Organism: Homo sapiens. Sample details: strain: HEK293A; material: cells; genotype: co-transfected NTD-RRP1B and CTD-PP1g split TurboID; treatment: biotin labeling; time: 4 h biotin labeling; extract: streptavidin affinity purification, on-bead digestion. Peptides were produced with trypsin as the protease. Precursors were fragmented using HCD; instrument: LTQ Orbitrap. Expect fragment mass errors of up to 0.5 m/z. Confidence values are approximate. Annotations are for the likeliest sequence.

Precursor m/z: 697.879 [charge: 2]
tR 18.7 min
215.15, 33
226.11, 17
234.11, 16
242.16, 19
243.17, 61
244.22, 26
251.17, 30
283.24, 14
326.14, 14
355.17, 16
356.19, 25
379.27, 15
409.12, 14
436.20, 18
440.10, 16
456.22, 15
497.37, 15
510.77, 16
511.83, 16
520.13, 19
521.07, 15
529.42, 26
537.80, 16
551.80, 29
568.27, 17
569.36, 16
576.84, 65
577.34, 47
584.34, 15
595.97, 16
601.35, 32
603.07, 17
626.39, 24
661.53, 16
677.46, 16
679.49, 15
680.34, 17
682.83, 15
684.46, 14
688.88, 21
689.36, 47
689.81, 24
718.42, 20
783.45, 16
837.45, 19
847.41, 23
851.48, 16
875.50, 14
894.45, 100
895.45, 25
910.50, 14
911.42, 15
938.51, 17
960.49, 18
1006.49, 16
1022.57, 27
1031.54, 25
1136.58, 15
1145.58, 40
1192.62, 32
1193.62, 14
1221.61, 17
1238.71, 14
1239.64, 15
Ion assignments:
y6 601.35
y7^2+ 379.27
y9 911.42
y11^2+ 576.84
b2 243.17
b3 356.19
b8 851.48
b9 938.51
y6-NH3 584.34
y8-NH3 837.45
y9-NH3 894.45
y10-NH3 1022.57
a2 215.15
a4 or y9^2+ 456.22
p-H2O^2+ 689.36
y9-NH3 isotope 895.45
Candidate sequences:
* LELQGPRGSPNAR | 99%
Modified residues: none
Calculated mass: 1393.7426 Da
Explained intensity: 36%
Observed mass: 1393.743 Da
Order not fixed by the main ion series: L1-E2, G5-P6, P10-R13